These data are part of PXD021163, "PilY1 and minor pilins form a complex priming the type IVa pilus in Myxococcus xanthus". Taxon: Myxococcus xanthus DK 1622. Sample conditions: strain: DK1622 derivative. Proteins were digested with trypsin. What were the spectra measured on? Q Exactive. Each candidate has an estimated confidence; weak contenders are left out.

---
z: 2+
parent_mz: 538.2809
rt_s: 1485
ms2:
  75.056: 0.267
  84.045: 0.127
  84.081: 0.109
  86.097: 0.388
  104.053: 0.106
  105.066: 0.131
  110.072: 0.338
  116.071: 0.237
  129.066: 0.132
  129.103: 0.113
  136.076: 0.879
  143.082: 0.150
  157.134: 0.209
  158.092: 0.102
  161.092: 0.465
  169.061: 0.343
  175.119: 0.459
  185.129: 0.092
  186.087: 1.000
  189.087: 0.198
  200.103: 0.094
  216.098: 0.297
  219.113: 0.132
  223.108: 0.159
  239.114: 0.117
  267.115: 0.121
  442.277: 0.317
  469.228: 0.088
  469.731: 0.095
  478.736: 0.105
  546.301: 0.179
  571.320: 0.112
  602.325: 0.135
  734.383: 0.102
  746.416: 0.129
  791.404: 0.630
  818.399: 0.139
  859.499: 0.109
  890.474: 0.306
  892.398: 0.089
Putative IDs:
#1 GQVGYEPAVR: 99%
Chemical formula: C47H74N14O15
Precursor error: +1.3 ppm
Explained intensity: 47%
Protein: Alginate export domain-containing protein (MXAN_5375, Q1D1E8)
Position in protein: 226-235
Observed mass: 1074.547 Da
Ions assigned: 175.119 -> y1; 442.277 -> y4; 571.320 -> y5; 734.383 -> y6; 791.404 -> y7; 890.474 -> y8; 186.087 -> b2; 169.061 -> b2-NH3; 158.092 -> a2; 84.045 -> Imm-E-H2O; 136.076 -> Imm-Y